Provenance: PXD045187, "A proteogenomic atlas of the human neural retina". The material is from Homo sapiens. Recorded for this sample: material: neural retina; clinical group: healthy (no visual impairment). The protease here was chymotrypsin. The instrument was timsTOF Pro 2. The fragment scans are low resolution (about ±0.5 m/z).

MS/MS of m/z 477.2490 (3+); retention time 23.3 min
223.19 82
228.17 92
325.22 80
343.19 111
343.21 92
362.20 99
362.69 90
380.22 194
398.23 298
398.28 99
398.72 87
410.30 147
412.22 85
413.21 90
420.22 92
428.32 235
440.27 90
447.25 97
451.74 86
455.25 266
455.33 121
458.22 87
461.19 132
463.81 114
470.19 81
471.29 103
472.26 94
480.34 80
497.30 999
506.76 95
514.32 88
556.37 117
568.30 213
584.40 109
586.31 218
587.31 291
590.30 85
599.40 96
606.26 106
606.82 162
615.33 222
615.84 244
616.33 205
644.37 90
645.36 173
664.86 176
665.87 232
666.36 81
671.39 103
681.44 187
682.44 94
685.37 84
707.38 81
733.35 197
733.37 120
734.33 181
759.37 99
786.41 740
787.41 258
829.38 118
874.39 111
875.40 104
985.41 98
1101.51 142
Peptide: TVKVQDDFVEIH
Match confidence: 99%
Modifications: none
Elemental formula: C64H100N16O21
Theoretical neutral mass: 1428.7249 Da
Precursor error: +0.2 ppm
Intensity explained: 41%
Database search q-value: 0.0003
Organism: Homo sapiens
Neutral mass: 1428.725 Da
Residues the ladder does not order: E10-H12
Annotation: y3 +EIH = 398.23 | y4 +V = 497.30 | y5 +F = 644.37 | y6 +D = 759.37 | y7 +D = 874.39 | y9 +VQ = 1101.51 | y10(2+) +K = 615.33 | y11(2+) +V = 664.86 | b4 = 428.32 | b5 +Q = 556.37 | b6 +D = 671.39 | b7 +D = 786.41 | y4-NH3 = 480.34 | b4-H2O = 410.30 | y6(2+) or y3-H2O = 380.22 | precursor-H2O(3+) = 471.29 | b7 iso1 = 787.41